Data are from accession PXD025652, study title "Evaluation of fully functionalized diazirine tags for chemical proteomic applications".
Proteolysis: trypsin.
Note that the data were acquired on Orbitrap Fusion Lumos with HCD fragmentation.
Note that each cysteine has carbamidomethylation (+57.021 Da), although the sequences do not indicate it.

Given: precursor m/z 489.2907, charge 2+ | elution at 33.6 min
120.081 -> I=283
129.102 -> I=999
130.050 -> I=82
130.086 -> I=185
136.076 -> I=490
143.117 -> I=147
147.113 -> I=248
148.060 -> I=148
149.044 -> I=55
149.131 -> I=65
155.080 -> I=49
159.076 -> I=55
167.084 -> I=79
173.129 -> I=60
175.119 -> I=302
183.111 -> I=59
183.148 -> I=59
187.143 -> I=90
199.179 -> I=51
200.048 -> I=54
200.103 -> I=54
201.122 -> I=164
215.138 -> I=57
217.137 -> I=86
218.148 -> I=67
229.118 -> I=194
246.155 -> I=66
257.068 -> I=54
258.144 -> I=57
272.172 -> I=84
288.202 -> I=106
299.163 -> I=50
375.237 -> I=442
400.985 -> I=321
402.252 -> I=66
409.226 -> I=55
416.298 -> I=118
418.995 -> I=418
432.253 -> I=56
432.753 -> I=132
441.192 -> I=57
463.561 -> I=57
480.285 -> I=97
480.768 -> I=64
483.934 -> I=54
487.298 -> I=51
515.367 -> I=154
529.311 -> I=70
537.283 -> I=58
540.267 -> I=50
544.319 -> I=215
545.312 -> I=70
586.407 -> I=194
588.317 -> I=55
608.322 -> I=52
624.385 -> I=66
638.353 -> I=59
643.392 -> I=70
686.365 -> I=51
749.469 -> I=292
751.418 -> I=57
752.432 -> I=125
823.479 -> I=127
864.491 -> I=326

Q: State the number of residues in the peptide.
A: 8 residues long.

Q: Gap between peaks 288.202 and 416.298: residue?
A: Spacing 128.096 -> lysine (K), residue mass 128.095.

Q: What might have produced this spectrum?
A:
- IDYAVKIR (prob. 99%)

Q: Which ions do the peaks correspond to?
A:
175.119	y1
288.202	y2
416.298	y3
515.367	y4
586.407	y5
749.469	y6
375.237	y6^2
864.491	y7
432.753	y7^2
229.118	b2
201.122	a2
480.285	parent-H2O^2
136.076	Y immonium

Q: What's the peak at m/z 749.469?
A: The signal at m/z 749.469 corresponds to y6, namely the last 6 residues (YAVKIR), charge 1+.